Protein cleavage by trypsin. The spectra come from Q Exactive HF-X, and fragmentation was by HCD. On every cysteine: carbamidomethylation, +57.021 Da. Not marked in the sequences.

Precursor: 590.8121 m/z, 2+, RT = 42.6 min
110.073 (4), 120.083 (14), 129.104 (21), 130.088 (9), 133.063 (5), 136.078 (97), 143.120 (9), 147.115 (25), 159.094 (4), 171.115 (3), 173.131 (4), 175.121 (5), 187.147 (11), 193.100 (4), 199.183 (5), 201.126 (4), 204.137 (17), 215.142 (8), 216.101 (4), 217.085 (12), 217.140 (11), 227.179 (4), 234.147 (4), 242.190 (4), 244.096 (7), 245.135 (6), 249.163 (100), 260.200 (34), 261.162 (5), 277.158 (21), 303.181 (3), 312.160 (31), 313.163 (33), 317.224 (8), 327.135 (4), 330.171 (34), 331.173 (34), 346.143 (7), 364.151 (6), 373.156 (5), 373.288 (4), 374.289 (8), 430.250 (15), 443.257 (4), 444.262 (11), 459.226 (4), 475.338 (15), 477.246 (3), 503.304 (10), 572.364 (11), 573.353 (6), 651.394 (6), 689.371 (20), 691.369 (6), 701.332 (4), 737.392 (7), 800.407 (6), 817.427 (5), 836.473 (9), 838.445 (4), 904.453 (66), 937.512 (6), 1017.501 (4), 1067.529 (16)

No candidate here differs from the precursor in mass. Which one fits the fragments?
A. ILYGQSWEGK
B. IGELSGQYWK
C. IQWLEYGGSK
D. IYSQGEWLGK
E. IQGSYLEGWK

D; IYSQGEWLGK. b and y ions matched: 4 for A, 3 for B, 3 for C, 8 for D and 2 for E.

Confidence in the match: 99%
Annotation:
249.16: a2
136.08: imm(Y)
147.12: y1
277.16: b2
129.10: y1-H2O
689.37: y6
204.14: y2
1067.53: y9
503.30: y4
130.09: y1-NH3
143.12: int. LG-CO
317.22: y3
800.41: y7-NH3
373.16: int. GEW
817.43: y7
216.10: int. SQ
159.09: imm(W)
171.12: int. LG